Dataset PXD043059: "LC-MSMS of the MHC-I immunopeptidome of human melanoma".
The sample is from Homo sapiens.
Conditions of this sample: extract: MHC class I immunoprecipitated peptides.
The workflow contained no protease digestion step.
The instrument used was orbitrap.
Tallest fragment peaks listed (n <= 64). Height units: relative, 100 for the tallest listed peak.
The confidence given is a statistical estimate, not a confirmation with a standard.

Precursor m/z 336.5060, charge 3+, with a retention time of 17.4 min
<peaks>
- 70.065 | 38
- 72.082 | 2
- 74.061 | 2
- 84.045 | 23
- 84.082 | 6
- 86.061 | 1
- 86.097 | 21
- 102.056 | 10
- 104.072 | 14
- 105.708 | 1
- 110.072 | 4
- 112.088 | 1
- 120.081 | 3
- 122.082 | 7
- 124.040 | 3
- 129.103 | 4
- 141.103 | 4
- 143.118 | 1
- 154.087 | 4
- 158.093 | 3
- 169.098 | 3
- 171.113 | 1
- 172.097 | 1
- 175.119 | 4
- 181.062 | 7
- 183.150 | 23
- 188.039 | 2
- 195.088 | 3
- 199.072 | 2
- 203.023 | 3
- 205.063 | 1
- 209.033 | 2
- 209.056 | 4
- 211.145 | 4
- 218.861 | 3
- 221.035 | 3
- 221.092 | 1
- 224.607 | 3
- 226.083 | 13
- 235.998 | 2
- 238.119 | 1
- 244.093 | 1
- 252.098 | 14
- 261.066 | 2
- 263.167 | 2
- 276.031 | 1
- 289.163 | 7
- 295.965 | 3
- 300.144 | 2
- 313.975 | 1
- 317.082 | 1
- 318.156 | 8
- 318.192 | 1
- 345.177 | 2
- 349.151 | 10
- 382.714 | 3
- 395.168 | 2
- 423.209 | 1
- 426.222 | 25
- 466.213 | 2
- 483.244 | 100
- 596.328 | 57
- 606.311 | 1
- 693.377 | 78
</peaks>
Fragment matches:
* 483.244 = y4
* 693.377 = y6
* 596.328 = y5
* 70.065 = P immonium
* 426.222 = y3
* 183.150 = int. PI-CO
* 84.045 = E-H2O immonium
* 86.097 = L/I immonium
* 226.083 = b2-H2O
* 102.056 = a1
* 289.163 = y2
* 211.145 = int. PI
* 141.103 = int. AP-CO
* 110.072 = H immonium
* 175.119 = y1
* 169.098 = int. AP
* 195.088 = int. GH
* 158.093 = y1-NH3
* 382.714 = y7^2
* 466.213 = y4-NH3
* 112.088 = R-NH3 immonium
* 171.113 = int. IG
* 143.118 = int. IG-CO
* 244.093 = b2
ID: ENAPIGHNR
ID confidence: 99%
Modified residues: none | Share of listed intensity explained: 76% | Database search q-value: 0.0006 | Protein's organism: Homo sapiens | Observed mass: 1006.496 Da | Residues the ladder does not order: E1-N2